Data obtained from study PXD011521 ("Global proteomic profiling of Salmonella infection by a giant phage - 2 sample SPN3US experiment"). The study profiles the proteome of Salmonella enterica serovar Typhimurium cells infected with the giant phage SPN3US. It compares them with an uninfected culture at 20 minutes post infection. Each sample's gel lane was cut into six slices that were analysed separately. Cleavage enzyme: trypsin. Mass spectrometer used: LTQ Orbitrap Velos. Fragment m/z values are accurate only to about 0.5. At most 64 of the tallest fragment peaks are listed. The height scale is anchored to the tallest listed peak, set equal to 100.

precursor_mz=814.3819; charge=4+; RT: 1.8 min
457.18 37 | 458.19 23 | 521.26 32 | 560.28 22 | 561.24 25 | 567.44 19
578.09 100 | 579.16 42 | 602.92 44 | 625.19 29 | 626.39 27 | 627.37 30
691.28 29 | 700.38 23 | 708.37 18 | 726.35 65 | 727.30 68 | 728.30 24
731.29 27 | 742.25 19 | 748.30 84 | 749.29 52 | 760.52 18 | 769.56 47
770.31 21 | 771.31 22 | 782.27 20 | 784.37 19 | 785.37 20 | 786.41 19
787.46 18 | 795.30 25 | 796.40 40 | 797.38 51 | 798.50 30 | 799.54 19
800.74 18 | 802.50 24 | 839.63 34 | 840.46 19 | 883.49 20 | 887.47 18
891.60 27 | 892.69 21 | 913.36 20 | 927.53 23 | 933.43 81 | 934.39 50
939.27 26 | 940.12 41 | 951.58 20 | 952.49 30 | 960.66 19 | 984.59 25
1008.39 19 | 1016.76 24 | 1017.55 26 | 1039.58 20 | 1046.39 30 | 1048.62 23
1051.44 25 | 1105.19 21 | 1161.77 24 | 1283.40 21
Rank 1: AAGEQPATPQVTAEDASASLAELLNAGLGGSDNE
Estimated confidence: probable, 90%
Alternative assignments: nothing close
PTMs: none; Molecular formula: C134H216N38O56; Bond coverage: 11 of 33; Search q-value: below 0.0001; Stretches of unproven order: A1-Q5, P6-A7, P9-Q10, V11-E22, N25-A26, G30-E34
Matched peaks: 578.09: y6, 748.30: y8, 933.43: y10, 726.35: b8, 749.29: y8 isotope, 934.39: y10 isotope, 579.16: y6 isotope, 457.18: b5, 839.63: b18-H2O²⁺, 521.26: y5, 1046.39: y11, 625.19: b7, 691.28: y7, 731.29: y8-NH3, 1161.77: b24²⁺, 1048.62: b22²⁺, 1105.19: b23²⁺, 951.58: b10, 1039.58: b22-H2O²⁺